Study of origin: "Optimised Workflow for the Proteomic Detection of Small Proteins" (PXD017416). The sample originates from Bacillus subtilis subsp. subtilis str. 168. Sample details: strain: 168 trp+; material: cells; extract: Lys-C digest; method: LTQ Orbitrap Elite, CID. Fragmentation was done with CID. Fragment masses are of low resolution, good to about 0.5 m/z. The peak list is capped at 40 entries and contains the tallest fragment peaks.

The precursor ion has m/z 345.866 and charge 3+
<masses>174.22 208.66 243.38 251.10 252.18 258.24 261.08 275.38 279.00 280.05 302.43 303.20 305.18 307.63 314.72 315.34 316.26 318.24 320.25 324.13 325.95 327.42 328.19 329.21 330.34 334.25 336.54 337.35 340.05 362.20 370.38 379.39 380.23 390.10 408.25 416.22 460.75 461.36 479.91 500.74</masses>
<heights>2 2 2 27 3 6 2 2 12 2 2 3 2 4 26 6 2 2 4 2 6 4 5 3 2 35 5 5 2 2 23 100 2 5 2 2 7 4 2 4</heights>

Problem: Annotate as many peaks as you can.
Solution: 379.39 is y6++ | 251.10 is a2 | 314.72 is y5++ | 370.38 is y6-H2O++ | 279.00 is b2 | 303.20 is y2 | 416.22 is y3 | 408.25 is b3

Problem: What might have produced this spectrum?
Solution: DYEIVLRK - 99%

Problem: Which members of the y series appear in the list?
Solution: y2, y3, y5 and y6.

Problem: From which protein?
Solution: Septum site-determining protein DivIVA (divIVA, P71021), residues 35 to 42.

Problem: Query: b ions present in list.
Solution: b2 and b3.